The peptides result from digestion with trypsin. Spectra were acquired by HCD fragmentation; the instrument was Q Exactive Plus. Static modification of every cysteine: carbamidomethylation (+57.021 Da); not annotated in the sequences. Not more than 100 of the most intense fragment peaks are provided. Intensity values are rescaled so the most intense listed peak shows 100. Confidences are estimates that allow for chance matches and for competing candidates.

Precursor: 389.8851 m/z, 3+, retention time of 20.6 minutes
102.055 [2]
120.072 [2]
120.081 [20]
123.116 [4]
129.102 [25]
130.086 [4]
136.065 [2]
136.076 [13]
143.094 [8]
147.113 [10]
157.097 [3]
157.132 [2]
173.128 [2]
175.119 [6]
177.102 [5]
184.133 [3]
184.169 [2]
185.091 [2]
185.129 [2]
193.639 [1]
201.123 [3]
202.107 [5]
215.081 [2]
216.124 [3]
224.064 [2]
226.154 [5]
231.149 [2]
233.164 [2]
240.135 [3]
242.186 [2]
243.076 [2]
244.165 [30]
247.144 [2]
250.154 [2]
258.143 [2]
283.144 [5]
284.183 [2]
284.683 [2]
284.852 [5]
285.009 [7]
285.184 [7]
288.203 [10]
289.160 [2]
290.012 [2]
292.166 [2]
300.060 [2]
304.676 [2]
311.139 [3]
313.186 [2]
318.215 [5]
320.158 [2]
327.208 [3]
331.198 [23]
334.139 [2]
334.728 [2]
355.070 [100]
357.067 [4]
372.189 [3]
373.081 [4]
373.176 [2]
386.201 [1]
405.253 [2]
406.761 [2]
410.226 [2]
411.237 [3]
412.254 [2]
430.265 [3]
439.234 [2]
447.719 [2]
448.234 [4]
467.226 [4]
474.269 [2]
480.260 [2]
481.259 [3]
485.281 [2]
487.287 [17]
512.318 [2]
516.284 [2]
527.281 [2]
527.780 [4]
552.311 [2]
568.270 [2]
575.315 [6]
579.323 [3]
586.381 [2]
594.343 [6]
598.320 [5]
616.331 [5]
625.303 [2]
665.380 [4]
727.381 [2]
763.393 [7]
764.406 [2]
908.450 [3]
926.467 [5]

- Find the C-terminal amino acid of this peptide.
  Lysine, K.

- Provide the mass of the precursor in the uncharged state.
  (m/z − 1.00728) × 3 = 1166.633 Da.

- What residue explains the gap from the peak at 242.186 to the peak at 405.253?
  The spacing comes out at 163.067. That corresponds to tyrosine (Y), residue mass 163.063.

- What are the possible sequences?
  IKYFEGVSPK (very high)

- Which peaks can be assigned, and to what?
  * 102.055 = imm. E
* 120.081 = imm. F
* 129.102 = y1-H2O
* 130.086 = y1-NH3
* 136.076 = imm. Y
* 147.113 = y1
* 157.097 = y3-H2O^2+
* 226.154 = y2-H2O
* 242.186 = b2
* 244.165 = y2
* 313.186 = y3-H2O
* 331.198 = y3
* 334.139 = internal FEG
* 405.253 = b3
* 410.226 = b7-H2O^2+
* 412.254 = y4-H2O
* 430.265 = y4
* 439.234 = internal KYF
* 487.287 = y5
* 527.780 = y9^2+
* 552.311 = b4
* 598.320 = y6-H2O
* 616.331 = y6
* 763.393 = y7
* 908.450 = y8-H2O
* 926.467 = y8

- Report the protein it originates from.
  DNA-dependent protein kinase catalytic subunit (PRKDC, P78527), residues 680 to 689.

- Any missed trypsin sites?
  1, namely after K2.